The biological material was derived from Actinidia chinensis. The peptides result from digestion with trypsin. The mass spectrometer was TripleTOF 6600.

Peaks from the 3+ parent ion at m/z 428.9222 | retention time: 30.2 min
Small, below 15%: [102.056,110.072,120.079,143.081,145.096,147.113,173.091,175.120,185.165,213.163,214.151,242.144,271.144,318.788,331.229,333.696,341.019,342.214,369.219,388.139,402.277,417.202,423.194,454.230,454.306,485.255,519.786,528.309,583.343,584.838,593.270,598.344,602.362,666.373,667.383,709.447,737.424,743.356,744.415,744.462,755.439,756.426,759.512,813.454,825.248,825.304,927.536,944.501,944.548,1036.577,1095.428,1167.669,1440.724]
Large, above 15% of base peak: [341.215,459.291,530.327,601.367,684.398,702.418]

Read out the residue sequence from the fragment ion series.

The uncharged mass of the precursor at m/z 428.9222 (3+) is 1283.745 Da.

y ions read from the C-terminal end; the starting point is water plus a proton (19.018):
y1 147.113: +128.095 = K
y3 331.229: +184.116 = a gap that could be A + L/I
y4 402.277: +71.048 = A
y5 459.291: +57.014 = G
y6 530.327: +71.036 = A
y7 601.367: +71.040 = A
y8 702.418: +101.051 = T
y10 944.548: +242.130 = a gap that could be E + L/I, or K + N
From the last y ion up to MH+: 340.20 = a gap (residues unknown)

Reading the b ions from the N-terminus, with a proton (1.007) as the start:
b2 213.163: +212.156 = a gap that could be L/I + V
b3 341.215: +128.052 = Q
b4 454.306: +113.091 = L/I
b5 583.343: +129.037 = E
b6 684.398: +101.055 = T
b7 755.439: +71.041 = A

That gives <212.156>QLETAAGA<184.116>K; these steps do not settle the rest. Leu and Ile weigh the same, so both are written L.

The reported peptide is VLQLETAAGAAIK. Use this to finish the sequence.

The gap of 212.156 is VL, calculated 212.152.
The gap of 184.116 is AI, calculated 184.121.
Whole peptide: calculated 1283.745 Da, measured 1283.745.

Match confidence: 99%
Peak labels:
147.113 → y1
331.229 → y3
402.277 → y4
459.291 → y5
530.327 → y6
601.367 → y7
702.418 → y8
944.548 → y10
213.163 → b2
341.215 → b3
454.306 → b4
583.343 → b5
684.398 → b6
755.439 → b7
813.454 → y9-H2O
1167.669 → y12-H2O
584.838 → y12-NH3^2
666.373 → b6-H2O
737.424 → b7-H2O
185.165 → a2
143.081 → int AA
145.096 → int TA-CO
173.091 → int TA
102.056 → imm(E)